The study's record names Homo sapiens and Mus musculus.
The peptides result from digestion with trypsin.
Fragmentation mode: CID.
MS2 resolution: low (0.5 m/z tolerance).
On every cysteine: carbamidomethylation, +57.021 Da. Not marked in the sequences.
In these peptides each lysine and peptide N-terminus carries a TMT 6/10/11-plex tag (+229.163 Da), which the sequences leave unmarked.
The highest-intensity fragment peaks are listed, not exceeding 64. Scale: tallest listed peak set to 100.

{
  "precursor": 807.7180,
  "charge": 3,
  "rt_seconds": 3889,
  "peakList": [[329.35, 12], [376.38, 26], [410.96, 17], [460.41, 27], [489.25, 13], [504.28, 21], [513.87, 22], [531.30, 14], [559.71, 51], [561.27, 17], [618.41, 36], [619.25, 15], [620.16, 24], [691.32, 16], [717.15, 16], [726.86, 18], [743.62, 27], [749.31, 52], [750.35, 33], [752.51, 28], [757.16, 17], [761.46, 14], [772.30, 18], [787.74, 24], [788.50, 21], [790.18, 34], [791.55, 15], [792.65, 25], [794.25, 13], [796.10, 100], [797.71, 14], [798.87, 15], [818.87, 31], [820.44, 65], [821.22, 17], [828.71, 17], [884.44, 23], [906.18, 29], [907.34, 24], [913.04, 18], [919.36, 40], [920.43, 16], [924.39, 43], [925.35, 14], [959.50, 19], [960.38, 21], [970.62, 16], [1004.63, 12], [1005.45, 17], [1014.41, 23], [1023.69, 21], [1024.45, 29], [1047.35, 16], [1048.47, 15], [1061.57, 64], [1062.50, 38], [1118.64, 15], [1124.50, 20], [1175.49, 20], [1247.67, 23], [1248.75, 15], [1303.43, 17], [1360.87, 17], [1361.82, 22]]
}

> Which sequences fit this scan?
VCMAEVQAEIHQYEEAER
Posterior probability: 0.99

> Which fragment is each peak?
329.35 [b1], 489.25 [b2], 504.28 [y4], 531.30 [y8²⁺], 620.16 [b3], 691.32 [b4], 749.31 [b11²⁺], 796.10 [y6], 820.44 [b5], 919.36 [b6], 920.43 [b6 isotope], 924.39 [y7], 925.35 [y7 isotope], 959.50 [b14²⁺], 1024.45 [b15²⁺], 1047.35 [b7 or y17²⁺], 1061.57 [y8], 1062.50 [y8 isotope], 1118.64 [b8], 1124.50 [b17²⁺], 1247.67 [b9], 1248.75 [b9 isotope], 1303.43 [y10]

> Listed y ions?
y4, y6, y7, y8 and y10.